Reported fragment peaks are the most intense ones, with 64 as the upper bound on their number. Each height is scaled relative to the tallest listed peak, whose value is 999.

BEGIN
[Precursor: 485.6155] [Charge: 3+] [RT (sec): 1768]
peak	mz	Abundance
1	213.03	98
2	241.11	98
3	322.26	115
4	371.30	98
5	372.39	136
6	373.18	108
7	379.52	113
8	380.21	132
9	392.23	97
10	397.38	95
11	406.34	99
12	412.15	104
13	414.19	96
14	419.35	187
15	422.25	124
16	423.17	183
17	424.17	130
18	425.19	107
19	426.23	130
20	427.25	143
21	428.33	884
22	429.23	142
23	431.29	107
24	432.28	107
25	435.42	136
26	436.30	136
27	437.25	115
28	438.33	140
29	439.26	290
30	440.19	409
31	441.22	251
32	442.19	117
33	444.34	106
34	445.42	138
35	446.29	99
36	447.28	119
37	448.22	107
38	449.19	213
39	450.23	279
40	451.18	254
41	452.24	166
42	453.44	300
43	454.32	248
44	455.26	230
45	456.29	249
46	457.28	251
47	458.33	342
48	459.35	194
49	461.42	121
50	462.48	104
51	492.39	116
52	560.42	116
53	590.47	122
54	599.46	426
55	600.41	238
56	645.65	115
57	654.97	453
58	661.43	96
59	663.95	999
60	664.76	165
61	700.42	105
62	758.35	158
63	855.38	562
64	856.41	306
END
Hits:
- KETLKPPTGTNIR, probability 0.95
Molecular formula: C63H111N19O20
Calculated mass: 1453.8253 Da
Precursor error: -0.4 ppm
Explained intensity: 30%
Backbone bonds with an ion: 7 of 12
Stretches of unproven order: T3-L4, G9-R13
Peak annotations: 663.95 (y12 2+); 428.33 (y8 2+); 855.38 (y8); 599.46 (y11 2+); 856.41 (y8 13C); 758.35 (y7); 492.39 (y9 2+); 560.42 (y5); 241.11 (b2-NH3); 661.43 (y6)

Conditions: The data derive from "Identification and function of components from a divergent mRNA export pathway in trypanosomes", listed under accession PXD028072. Sample: Trypanosoma cruzi Dm28c. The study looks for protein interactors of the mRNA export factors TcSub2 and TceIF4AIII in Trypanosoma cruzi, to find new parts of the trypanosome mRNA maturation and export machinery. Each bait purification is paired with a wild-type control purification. Recorded for this sample: strain: Dm28c; genotype: wild type. Digest: trypsin. The spectra were recorded on LTQ Orbitrap XL ETD. The fragment scans are low resolution (about ±0.5 m/z).